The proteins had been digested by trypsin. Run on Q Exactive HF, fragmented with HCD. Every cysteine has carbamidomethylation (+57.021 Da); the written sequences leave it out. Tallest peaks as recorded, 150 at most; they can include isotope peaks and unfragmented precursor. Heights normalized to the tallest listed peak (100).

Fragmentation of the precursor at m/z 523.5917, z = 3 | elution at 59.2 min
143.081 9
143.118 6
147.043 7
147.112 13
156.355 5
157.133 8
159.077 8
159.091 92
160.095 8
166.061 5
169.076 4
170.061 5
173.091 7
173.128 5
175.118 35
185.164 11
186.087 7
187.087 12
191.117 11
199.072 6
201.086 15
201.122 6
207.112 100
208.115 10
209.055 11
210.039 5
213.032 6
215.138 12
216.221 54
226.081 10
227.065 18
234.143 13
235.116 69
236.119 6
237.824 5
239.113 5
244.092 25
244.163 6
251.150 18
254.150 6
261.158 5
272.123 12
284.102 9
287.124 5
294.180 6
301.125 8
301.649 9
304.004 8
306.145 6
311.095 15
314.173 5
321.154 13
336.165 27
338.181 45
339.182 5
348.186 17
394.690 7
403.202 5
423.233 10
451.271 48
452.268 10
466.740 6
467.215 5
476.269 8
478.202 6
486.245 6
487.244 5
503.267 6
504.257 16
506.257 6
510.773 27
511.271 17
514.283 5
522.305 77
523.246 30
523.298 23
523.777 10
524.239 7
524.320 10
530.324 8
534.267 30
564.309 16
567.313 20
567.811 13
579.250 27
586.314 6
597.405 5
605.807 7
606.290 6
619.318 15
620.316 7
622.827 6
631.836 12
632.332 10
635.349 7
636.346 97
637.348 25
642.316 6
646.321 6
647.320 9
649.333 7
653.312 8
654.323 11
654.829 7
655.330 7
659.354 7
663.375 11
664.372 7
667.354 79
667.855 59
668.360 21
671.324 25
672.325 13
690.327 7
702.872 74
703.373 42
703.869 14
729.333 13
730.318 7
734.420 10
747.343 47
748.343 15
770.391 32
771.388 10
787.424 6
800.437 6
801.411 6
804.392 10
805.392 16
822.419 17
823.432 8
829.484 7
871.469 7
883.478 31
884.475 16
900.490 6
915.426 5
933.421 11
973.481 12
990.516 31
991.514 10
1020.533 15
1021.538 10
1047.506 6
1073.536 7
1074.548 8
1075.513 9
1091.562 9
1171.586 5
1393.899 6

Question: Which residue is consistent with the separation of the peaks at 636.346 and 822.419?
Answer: The peaks are 186.073 apart, matching tryptophan (W) with residue mass 186.079.

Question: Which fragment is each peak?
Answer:
- W immonium, 159.091
- W immonium 13C, 160.095
- y1+, 175.118
- b2-H2O+, 226.081
- b2-NH3+, 227.065
- b2+, 244.092
- y2-NH3+, 321.154
- int PHT, 336.165
- y2+, 338.181
- y2+ 13C, 339.182
- y6-NH3++, 403.202
- y3+, 451.271
- b8++, 467.215
- b4+, 478.202
- int PHTPA, 504.257
- b5+, 579.250
- y10-H2O++, 605.807
- y5-NH3+, 619.318
- y5-NH3+ 13C, 620.316
- y5+, 636.346
- y5+ 13C, 637.348
- b7-H2O+, 729.333
- b7-NH3+, 730.318
- b7+, 747.343
- b7+ 13C, 748.343
- y6-NH3+, 805.392
- y6+, 822.419
- b8+, 933.421
- y8-NH3+, 973.481
- y8+, 990.516
- y8+ 13C, 991.514
- y9-H2O+, 1073.536
- y9-NH3+, 1074.548
- y9+, 1091.562

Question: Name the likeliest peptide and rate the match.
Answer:
* DQPHTPAWNAIYR (confidence 0.99)
Another precursor seems to contribute: YAAELHLVHWNSK, charge 3, m/z 523.27; its peaks: y1+ 147.112, y2+ 234.143, b3+ 306.145, y3+ 348.186, y4+ 534.267, y5+ 671.324, y6+ 770.391, y7+ 883.478, y8+ 1020.533